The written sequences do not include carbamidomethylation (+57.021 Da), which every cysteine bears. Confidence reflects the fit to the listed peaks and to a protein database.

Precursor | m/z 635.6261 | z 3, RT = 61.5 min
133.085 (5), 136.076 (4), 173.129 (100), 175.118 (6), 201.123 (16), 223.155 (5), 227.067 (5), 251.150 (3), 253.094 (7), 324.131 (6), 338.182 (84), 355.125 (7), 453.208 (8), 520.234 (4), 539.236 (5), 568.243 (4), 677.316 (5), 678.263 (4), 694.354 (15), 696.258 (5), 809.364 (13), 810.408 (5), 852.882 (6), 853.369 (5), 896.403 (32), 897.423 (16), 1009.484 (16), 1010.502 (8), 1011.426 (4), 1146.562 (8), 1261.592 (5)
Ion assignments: 136.076 -> Y immonium, 173.129 -> a2, 175.118 -> y1, 201.123 -> b2, 223.155 -> int. HL-28, 251.150 -> int. HL, 253.094 -> int. DH, 324.131 -> int. ADH, 338.182 -> y2, 453.208 -> y3, 677.316 -> y5-17, 694.354 -> y5, 809.364 -> y6, 852.882 -> y14(2+), 896.403 -> y7, 1009.484 -> y8, 1146.562 -> y9, 1261.592 -> y10
Proposed sequence: SLEDQADHLSDQLDYR (99%)
Calculated mass: 1903.8548 Da; Matched intensity: 82%; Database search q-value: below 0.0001; Protein match: Competence-induced protein Ccs50 (ccs50, A0A0H2URR5); Residues: 33-48; Protein's organism: Streptococcus pneumoniae; Neutral mass: 1903.856 Da; Order not shown by the fragments: S1-L2, E3-A6, Q12-L13

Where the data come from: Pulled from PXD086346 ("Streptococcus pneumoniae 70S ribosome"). The sample under study is from Streptococcus pneumoniae TIGR4. Cleaved with trypsin. Source instrument: Q Exactive HF.